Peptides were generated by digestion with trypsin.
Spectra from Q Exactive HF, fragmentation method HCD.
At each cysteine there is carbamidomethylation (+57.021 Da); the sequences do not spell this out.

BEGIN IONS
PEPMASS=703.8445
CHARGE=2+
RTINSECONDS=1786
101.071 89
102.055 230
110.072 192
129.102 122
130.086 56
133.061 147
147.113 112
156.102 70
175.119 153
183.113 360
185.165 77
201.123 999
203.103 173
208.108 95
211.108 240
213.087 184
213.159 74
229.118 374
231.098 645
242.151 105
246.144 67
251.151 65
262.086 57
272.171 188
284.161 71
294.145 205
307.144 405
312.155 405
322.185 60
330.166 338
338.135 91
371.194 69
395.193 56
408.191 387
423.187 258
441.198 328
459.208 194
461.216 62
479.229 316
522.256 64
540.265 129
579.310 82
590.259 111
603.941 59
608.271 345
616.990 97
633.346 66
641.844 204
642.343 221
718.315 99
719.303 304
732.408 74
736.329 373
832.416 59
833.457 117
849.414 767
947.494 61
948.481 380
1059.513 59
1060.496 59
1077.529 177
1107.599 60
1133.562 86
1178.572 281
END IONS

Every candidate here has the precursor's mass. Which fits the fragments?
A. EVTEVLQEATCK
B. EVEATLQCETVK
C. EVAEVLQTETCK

A fits best. Looking at matched b and y ions, we get 13 for A, 3 for B and 5 for C.

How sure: 99%
Matched peaks:
y1	147.113
y2	307.144
y3	408.191
y4	479.229
y5	608.271
y6	736.329
y7	849.414
y8	948.481
y9	1077.529
y10	1178.572
b2	229.118
b3	330.166
b4	459.208
y1-H2O	129.102
y1-NH3	130.086
y4-H2O	461.216
y5-H2O	590.259
y6-H2O	718.315
y6-NH3	719.303
y9-H2O	1059.513
y9-NH3	1060.496
b2-H2O	211.108
b3-H2O	312.155
b4-H2O	441.198
b5-H2O	540.265
a1	102.055
a2	201.123
int(VL-CO)	185.165
int(TE-CO)	203.103
int(TE-H2O)	213.087
int(VL)	213.159
int(TE)	231.098
int(LQ)	242.151
int(TC)	262.086
int(LQE)	371.194
immonium Q	101.071